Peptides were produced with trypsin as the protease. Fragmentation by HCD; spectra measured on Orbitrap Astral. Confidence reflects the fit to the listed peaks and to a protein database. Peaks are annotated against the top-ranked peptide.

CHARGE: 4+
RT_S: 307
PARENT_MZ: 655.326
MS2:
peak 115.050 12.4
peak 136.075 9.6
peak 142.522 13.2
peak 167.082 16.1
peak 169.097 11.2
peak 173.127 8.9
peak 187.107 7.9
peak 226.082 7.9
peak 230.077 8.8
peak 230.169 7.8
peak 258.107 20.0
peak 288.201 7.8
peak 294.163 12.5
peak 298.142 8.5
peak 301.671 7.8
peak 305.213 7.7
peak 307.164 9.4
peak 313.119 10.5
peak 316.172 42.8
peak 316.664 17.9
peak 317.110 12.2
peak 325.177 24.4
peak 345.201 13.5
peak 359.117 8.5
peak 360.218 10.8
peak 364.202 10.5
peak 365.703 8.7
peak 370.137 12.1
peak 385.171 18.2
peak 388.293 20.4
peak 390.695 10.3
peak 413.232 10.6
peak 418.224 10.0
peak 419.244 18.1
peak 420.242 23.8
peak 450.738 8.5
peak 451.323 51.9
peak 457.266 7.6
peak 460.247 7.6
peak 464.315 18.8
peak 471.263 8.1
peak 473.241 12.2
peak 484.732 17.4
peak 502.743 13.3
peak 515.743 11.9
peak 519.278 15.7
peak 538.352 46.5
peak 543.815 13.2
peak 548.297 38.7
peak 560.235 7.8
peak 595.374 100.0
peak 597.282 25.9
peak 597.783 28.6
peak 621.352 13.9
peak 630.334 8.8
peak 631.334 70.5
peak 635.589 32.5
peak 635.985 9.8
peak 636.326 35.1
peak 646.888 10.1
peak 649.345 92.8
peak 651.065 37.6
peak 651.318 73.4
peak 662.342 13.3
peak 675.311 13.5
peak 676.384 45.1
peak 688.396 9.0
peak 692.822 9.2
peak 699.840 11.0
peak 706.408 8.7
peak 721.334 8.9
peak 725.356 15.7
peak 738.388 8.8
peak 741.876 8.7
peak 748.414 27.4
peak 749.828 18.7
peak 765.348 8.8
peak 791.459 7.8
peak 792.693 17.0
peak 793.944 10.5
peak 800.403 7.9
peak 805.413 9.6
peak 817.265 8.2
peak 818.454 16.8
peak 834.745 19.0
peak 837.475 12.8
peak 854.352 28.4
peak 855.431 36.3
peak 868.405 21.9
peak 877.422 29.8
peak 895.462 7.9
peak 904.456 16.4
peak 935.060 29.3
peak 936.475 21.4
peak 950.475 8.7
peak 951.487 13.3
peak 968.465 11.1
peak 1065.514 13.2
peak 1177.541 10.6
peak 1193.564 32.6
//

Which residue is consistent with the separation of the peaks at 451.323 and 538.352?
The gap amounts to 87.029; the matching residue is serine (S) at residue mass 87.032.

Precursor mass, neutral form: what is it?
By the relation M = (m/z − 1.00728) × 4, M is 2617.275 Da.

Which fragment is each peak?
* 595.374 = y3
* 649.345 = b3
* 651.318 = prec-NH3++++ M+1
* 631.334 = b3-H2O
* 451.323 = y1
* 538.352 = y2
* 548.297 = b2
* 651.065 = prec-NH3++++
* 1193.564 = b8
* 748.414 = b4
* 420.242 = b1
* 419.244 = y5++
* 519.278 = y7-H2O++
* 621.352 = a3
* 837.475 = y5
* 317.110 = internal SDN
* 706.408 = y4-NH3
* 950.475 = b6
* 359.117 = internal DNE
* 305.213 = whole tag

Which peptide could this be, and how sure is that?
[TMTpro]-DQTVSDNELQEMSNQGSK[TMTpro]
Reliability: high, 99%

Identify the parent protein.
Clusterin (CLU, P10909), residues 23 to 40.

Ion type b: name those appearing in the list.
b1, b2, b3, b4, b6 and b8.

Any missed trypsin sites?
No site was missed.